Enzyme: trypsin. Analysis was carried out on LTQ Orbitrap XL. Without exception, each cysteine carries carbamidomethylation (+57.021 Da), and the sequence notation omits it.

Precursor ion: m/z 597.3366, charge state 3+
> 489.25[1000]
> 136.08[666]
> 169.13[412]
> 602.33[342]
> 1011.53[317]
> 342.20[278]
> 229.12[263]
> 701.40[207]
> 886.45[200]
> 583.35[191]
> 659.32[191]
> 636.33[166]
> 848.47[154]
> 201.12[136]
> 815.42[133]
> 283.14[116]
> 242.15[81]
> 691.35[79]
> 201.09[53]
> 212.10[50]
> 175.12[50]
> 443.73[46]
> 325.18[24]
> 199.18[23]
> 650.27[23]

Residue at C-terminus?
Lysine (K)

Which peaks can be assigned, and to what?
y4 at 489.25 | immonium Y at 136.08 | y5 at 602.33 | y8 at 1011.53 | b3 at 342.20 | b2 at 229.12 | y6 at 701.40 | b5 at 583.35 | y7 at 848.47 | a2 at 201.12 | LQ internal at 242.15 | PN internal at 212.10 | QPV internal at 325.18

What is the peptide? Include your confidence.
IDILQPVYFVLPNMK
Confidence: 99%